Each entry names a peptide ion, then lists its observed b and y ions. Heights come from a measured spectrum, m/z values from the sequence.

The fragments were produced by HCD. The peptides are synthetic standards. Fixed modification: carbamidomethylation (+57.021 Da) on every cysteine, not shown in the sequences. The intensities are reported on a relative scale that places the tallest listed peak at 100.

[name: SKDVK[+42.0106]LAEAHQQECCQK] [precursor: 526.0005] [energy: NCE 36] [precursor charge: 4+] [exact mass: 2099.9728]
- 147.113; 45 <y1+>
- 216.134; 42 <b2+>
- 275.171; 13 <y2+>
- 300.671; 49 <b5++>
- 331.161; 21 <b3+>
- 430.230; 57 <b4+>
- 435.202; 13 <y3+>
- 559.229; 39 <y8++>
- 594.748; 51 <y9++>
- 595.233; 54 <y4+>
- 600.335; 100 <b5+>
- 659.269; 40 <y10++>
- 694.788; 78 <y11++>
- 713.419; 20 <b6+>
- 724.275; 13 <y5+>
- 751.330; 64 <y12++>
- 852.334; 21 <y6+>
- 980.392; 36 <y7+>

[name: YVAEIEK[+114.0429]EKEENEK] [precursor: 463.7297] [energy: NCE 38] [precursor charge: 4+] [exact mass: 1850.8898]
- 147.113; 100 <y1+>
- 263.139; 47 <b2+>
- 276.155; 19 <y2+>
- 334.176; 18 <b3+>
- 383.191; 6 <y8+++>
- 390.198; 26 <y3+>
- 426.205; 8 <y9+++>
- 463.219; 26 <b4+>
- 519.241; 22 <y4+>
- 574.283; 27 <y8++>
- 638.804; 27 <y9++>
- 648.284; 33 <y5+>
- 667.335; 14 <b10++>
- 695.346; 29 <y10++>
- 776.378; 25 <y6+>
- 905.421; 30 <y7+>

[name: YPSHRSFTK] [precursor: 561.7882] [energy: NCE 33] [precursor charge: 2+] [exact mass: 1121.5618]
- 147.113; 18 <y1+>
- 248.160; 8 <y2+>
- 261.123; 8 <b2+>
- 388.214; 11 <y6++>
- 431.730; 14 <y7++>
- 438.212; 3 <b7++>
- 480.257; 100 <y8++>
- 488.735; 5 <b8++>
- 638.362; 10 <y5+>
- 775.421; 13 <y6+>
- 862.453; 53 <y7+>
- 875.416; 7 <b7+>
- 959.506; 25 <y8+>
- 976.464; 5 <b8+>

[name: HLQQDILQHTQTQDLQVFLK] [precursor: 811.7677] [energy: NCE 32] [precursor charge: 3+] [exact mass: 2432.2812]
- 147.113; 36 <y1+>
- 251.150; 100 <b2+>
- 260.197; 28 <y2+>
- 379.209; 8 <b3+>
- 407.265; 38 <y3+>
- 506.334; 16 <y4+>
- 507.267; 7 <b4+>
- 557.294; 15 <b9++>
- 607.817; 13 <b10++>
- 622.294; 31 <b5+>
- 634.392; 5 <y5+>
- 671.847; 14 <b11++>
- 722.371; 9 <b12++>
- 729.391; 15 <y12++>
- 735.378; 29 <b6+>
- 747.476; 16 <y6+>
- 786.400; 8 <b13++>
- 843.913; 66 <b14++>
- 848.462; 23 <b7+>
- 849.962; 4 <y14++>
- 862.503; 5 <y7+>
- 900.455; 32 <b15++>
- 964.485; 44 <b16++>
- 976.521; 37 <b8+>
- 1014.019; 19 <b17++>
- 1028.047; 7 <y17++>
- 1091.609; 21 <y9+>
- 1092.076; 6 <y18++>
- 1113.580; 5 <b9+>
- 1148.618; 10 <y19++>
- 1214.628; 4 <b10+>
- 1219.668; 11 <y10+>
- 1320.716; 18 <y11+>
- 1457.775; 12 <y12+>

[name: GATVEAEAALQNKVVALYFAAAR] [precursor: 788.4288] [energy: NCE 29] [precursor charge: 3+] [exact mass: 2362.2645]
- 129.066; 6 <b2+>
- 175.119; 12 <y1+>
- 230.114; 29 <b3+>
- 246.156; 8 <y2+>
- 317.193; 14 <y3+>
- 329.182; 12 <b4+>
- 388.230; 18 <y4+>
- 458.225; 6 <b5+>
- 529.262; 6 <b6+>
- 535.299; 49 <y5+>
- 642.333; 24 <b13++>
- 658.304; 8 <b7+>
- 691.867; 6 <b14++>
- 698.362; 94 <y6+>
- 725.912; 9 <y13++>
- 729.341; 14 <b8+>
- 782.454; 15 <y14++>
- 811.446; 36 <y7+>
- 817.972; 19 <y15++>
- 853.491; 36 <y16++>
- 882.483; 72 <y8+>
- 913.463; 12 <b10+>
- 918.012; 31 <y17++>
- 953.531; 67 <y18++>
- 981.552; 77 <y9+>
- 1018.052; 100 <y19++>
- 1041.521; 37 <b11+>
- 1067.586; 26 <y20++>
- 1080.620; 27 <y10+>
- 1283.659; 10 <b13+>
- 1322.758; 12 <y12+>
- 1382.727; 8 <b14+>
- 1450.817; 6 <y13+>

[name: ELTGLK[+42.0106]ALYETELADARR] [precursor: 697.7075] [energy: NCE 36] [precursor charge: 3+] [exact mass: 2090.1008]
- 175.119; 28 <y1+>
- 201.632; 5 <y3++>
- 243.134; 15 <b2+>
- 344.182; 2 <b3+>
- 351.206; 6 <y6++>
- 401.203; 3 <b4+>
- 402.257; 36 <y3+>
- 415.728; 1 <y7++>
- 466.251; 16 <y8++>
- 517.284; 4 <y4+>
- 530.773; 8 <y9++>
- 588.321; 4 <y5+>
- 612.304; 29 <y10++>
- 668.846; 40 <y11++>
- 684.393; 8 <b6+>
- 695.859; 3 <b12++>
- 701.405; 6 <y6+>
- 704.365; 100 <y12++>
- 789.418; 83 <y13++>
- 830.448; 1 <y7+>
- 845.960; 14 <y14++>
- 874.471; 44 <y15++>
- 924.994; 33 <y16++>
- 931.496; 6 <y8+>
- 1060.538; 2 <y9+>
- 1223.601; 4 <y10+>
- 1336.686; 2 <y11+>
- 1390.710; 3 <b12+>

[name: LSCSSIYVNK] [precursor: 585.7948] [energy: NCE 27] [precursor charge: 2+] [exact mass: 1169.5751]
- 147.113; 11 <y1+>
- 201.123; 62 <b2+>
- 261.156; 51 <y2+>
- 360.224; 29 <y3+>
- 361.154; 9 <b3+>
- 448.186; 7 <b4+>
- 485.737; 100 <y8++>
- 523.287; 52 <y4+>
- 529.253; 29 <y9++>
- 535.218; 5 <b5+>
- 636.372; 21 <y5+>
- 648.302; 3 <b6+>
- 723.404; 46 <y6+>
- 810.436; 82 <y7+>
- 910.434; 2 <b8+>
- 970.466; 77 <y8+>
- 1057.498; 59 <y9+>

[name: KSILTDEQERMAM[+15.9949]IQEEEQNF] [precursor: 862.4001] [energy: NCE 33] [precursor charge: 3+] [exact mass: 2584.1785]
- 166.086; 56 <y1+>
- 216.134; 11 <b2+>
- 280.129; 39 <y2+>
- 329.218; 20 <b3+>
- 408.188; 7 <y3+>
- 442.302; 20 <b4+>
- 543.350; 5 <b5+>
- 600.815; 11 <b10++>
- 658.377; 20 <b6+>
- 666.335; 8 <b11++>
- 701.853; 16 <b12++>
- 775.371; 100 <b13++>
- 831.913; 48 <b14++>
- 895.942; 38 <b15++>
- 915.478; 4 <b8+>
- 960.464; 31 <b16++>
- 1024.985; 20 <b17++>
- 1089.506; 7 <b18++>
- 1200.622; 5 <b10+>

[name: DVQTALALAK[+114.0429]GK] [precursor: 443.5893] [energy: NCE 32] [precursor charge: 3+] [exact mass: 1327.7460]
- 147.113; 6 <y1+>
- 204.134; 18 <y2+>
- 215.103; 15 <b2+>
- 259.158; 1 <y4++>
- 315.700; 4 <y5++>
- 343.161; 10 <b3+>
- 444.209; 10 <b4+>
- 446.272; 49 <y3+>
- 515.246; 11 <b5+>
- 517.309; 100 <y4+>
- 628.330; 11 <b6+>
- 630.393; 46 <y5+>
- 699.367; 6 <b7+>
- 701.430; 41 <y6+>
- 814.515; 12 <y7+>
- 885.552; 10 <y8+>
- 986.599; 3 <y9+>

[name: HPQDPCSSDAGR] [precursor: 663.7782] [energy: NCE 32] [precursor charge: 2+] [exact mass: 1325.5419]
- 175.119; 4 <y1+>
- 232.140; 1 <y2+>
- 235.119; 63 <b2+>
- 303.178; 37 <y3+>
- 363.178; 3 <b3+>
- 425.180; 6 <y8++>
- 478.204; 14 <b4+>
- 482.693; 2 <y9++>
- 505.237; 2 <y5+>
- 546.722; 2 <y10++>
- 592.269; 3 <y6+>
- 595.249; 77 <y11++>
- 752.299; 3 <y7+>
- 849.352; 100 <y8+>
- 964.379; 34 <y9+>
- 1024.379; 6 <b9+>
- 1092.438; 27 <y10+>
- 1189.490; 24 <y11+>

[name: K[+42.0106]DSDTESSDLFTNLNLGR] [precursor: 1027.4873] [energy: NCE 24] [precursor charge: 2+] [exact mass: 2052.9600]
- 175.119; 7 <y1+>
- 232.140; 49 <y2+>
- 286.140; 36 <b2+>
- 345.224; 26 <y3+>
- 373.172; 21 <b3+>
- 459.267; 53 <y4+>
- 488.199; 28 <b4+>
- 572.352; 28 <y5+>
- 589.246; 19 <b5+>
- 686.394; 46 <y6+>
- 718.289; 34 <b6+>
- 787.442; 100 <y7+>
- 805.321; 14 <b7+>
- 934.510; 94 <y8+>
- 942.435; 1 <y17++>
- 1007.380; 23 <b9+>
- 1047.595; 35 <y9+>
- 1120.464; 24 <b10+>
- 1162.621; 35 <y10+>
- 1249.654; 50 <y11+>
- 1267.532; 22 <b11+>
- 1336.686; 82 <y12+>
- 1368.580; 7 <b12+>
- 1465.728; 34 <y13+>
- 1482.623; 4 <b13+>
- 1566.776; 23 <y14+>
- 1595.707; 14 <b14+>
- 1681.803; 11 <y15+>
- 1709.750; 4 <b15+>
- 1768.835; 16 <y16+>
- 1822.834; 5 <b16+>
- 1883.862; 4 <y17+>

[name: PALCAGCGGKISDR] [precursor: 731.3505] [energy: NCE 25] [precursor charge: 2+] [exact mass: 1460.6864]
- 169.097; 26 <b2+>
- 175.119; 39 <y1+>
- 282.181; 25 <b3+>
- 290.146; 6 <y2+>
- 377.178; 19 <y3+>
- 442.212; 27 <b4+>
- 490.262; 12 <y4+>
- 513.249; 18 <b5+>
- 590.763; 30 <y11++>
- 618.357; 4 <y5+>
- 647.306; 100 <y12++>
- 682.824; 38 <y13++>
- 730.301; 8 <b7+>
- 732.400; 24 <y7+>
- 892.431; 14 <y8+>
- 949.452; 60 <y9+>
- 972.439; 10 <b10+>
- 1020.489; 55 <y10+>
- 1085.523; 19 <b11+>
- 1180.520; 55 <y11+>
- 1287.582; 33 <b13+>
- 1293.604; 11 <y12+>

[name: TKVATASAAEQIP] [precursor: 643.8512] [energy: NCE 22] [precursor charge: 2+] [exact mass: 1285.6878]
- 116.071; 81 <y1+>
- 229.155; 18 <y2+>
- 230.150; 8 <b2+>
- 329.218; 2 <b3+>
- 357.213; 2 <y3+>
- 400.255; 6 <b4+>
- 465.748; 5 <b10++>
- 486.256; 2 <y4+>
- 529.777; 80 <b11++>
- 586.320; 100 <b12++>
- 659.372; 3 <b7+>
- 730.409; 3 <b8+>
- 801.446; 5 <b9+>
- 930.489; 7 <b10+>
- 1058.548; 50 <b11+>
- 1171.632; 68 <b12+>